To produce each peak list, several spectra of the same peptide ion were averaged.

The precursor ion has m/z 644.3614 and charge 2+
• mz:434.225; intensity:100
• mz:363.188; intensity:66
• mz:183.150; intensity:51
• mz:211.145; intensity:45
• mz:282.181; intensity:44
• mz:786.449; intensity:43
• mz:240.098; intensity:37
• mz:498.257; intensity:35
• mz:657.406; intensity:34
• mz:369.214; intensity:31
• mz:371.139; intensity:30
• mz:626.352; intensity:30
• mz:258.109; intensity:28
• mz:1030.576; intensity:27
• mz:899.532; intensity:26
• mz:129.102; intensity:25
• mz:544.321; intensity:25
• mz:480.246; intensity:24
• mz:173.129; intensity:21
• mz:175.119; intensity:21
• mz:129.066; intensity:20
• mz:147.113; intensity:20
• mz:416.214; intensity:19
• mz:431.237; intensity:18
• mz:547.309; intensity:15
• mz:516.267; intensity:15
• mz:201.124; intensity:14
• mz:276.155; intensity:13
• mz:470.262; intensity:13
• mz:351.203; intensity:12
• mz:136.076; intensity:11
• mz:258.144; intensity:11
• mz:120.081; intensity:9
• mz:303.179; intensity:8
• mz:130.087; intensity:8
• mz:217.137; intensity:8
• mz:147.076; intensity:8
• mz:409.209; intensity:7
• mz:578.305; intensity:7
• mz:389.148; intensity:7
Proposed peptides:
  SLEIEILQTNK: tentative
Matched peaks:
y1-18: 129.102
y1-17: 130.087
y1: 147.113
a2: 173.129
b2: 201.124
y9^2: 544.321

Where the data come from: Taxonomy: Escherichia coli. How were the ions fragmented? By HCD.